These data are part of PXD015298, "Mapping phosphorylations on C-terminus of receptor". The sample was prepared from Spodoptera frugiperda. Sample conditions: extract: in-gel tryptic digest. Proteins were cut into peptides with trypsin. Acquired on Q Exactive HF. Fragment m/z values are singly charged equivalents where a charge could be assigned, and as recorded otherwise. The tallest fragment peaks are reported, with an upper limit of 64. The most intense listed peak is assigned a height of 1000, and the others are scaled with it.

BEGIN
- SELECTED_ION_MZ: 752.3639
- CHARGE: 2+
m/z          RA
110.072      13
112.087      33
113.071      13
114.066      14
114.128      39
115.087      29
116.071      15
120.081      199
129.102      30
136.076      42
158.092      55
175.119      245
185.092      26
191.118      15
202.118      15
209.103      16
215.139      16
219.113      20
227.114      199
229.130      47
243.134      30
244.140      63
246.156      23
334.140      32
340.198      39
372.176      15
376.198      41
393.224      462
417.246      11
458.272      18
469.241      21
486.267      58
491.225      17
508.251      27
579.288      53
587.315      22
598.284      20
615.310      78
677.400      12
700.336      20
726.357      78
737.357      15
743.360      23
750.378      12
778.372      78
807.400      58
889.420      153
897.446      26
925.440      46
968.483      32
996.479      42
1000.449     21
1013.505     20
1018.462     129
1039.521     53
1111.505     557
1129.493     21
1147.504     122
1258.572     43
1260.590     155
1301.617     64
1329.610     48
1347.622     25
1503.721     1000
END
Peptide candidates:
  SRLEEYFADFAR (prob. 0.99)
Mods: none
Theoretical neutral mass: 1502.7154 Da
Error: -1.4 ppm
Matched intensity: 92%
Precursor neutral mass: 1502.713 Da
Order taken from the database: S1-R2
Labelled peaks: 175.12 -> y1 | 246.16 -> y2 | 393.22 -> y3 | 508.25 -> y4 | 579.29 -> y5 | 726.36 -> y6 | 889.42 -> y7 | 1018.46 -> y8 | 1147.50 -> y9 | 1260.59 -> y10 | 244.14 -> b2 | 486.27 -> b4 | 615.31 -> b5 | 778.37 -> b6 | 925.44 -> b7 | 996.48 -> b8 | 1111.51 -> b9 | 1258.57 -> b10 | 1329.61 -> b11 | 158.09 -> y1-17 | 229.13 -> y2-17 | 376.20 -> y3-17 | 491.23 -> y4-17 | 1000.45 -> y8-18 | 1129.49 -> y9-18 | 700.34 -> y11-17^2 | 227.11 -> b2-17 | 340.20 -> b3-17 | 469.24 -> b4-17 | 598.28 -> b5-17 | 458.27 -> a4 | 587.32 -> a5 | 750.38 -> a6 | 897.45 -> a7 | 968.48 -> a8 | 1301.62 -> a11 | 743.36 -> prec-18^2 | 1503.72 -> prec | 191.12 -> internal-FA-28 | 215.14 -> internal-LE-28 | 219.11 -> internal-FA | 243.13 -> internal-LE | 334.14 -> internal-FAD | 372.18 -> internal-LEE | 112.09 -> Imm-R-17 | 120.08 -> Imm-F | 136.08 -> Imm-Y